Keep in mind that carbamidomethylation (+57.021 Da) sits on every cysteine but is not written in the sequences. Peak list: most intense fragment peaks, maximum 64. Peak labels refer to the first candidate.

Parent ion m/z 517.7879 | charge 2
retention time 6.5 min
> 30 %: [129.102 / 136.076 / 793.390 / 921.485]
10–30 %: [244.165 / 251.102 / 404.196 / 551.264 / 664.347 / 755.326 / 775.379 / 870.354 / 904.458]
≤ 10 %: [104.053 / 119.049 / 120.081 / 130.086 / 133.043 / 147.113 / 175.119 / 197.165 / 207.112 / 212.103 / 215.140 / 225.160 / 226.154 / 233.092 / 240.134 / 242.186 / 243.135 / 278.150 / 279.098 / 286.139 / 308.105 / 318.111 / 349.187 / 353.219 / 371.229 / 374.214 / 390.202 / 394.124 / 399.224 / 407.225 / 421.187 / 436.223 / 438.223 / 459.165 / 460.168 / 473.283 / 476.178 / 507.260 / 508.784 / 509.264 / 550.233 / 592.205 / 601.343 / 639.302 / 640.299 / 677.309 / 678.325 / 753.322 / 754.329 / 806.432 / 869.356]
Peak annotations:
147.113,y1 +K
244.165,y2 +P
404.196,y3 +C
551.264,y4 +F
664.347,y5 +I
793.390,y6 +E
921.485,y7 +K
242.186,b2 +IK
371.229,b3 +E
129.102,y1-H2O
130.086,y1-NH3
226.154,y2-H2O
775.379,y6-H2O
904.458,y7-NH3
225.160,b2-NH3
353.219,b3-H2O
436.223,b7-NH3(2+)
508.784,precursor-H2O(2+)
215.140,EI-CO internal
243.135,EI internal
308.105,FC internal
390.202,EIF internal
421.187,IFC internal
550.233,EIFC internal
120.081,imm. F
133.043,imm. C(cam)
Assignment: IKEIFCPK 99%
PTMs: only the fixed ones
Formula: C48H79N11O12S
Theoretical neutral mass: 1033.5630 Da
Bonds covered: 7 of 7
Observed mass: 1033.561 Da
Order not shown by the fragments: none

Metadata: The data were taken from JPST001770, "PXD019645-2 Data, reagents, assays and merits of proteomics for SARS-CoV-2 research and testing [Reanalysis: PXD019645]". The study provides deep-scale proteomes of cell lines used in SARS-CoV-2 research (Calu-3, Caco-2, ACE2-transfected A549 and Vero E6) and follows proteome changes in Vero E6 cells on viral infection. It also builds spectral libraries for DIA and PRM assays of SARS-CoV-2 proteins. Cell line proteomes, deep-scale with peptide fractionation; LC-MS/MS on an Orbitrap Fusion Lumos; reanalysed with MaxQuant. Proteolytic enzyme: trypsin. Acquisition was done on Orbitrap Fusion Lumos.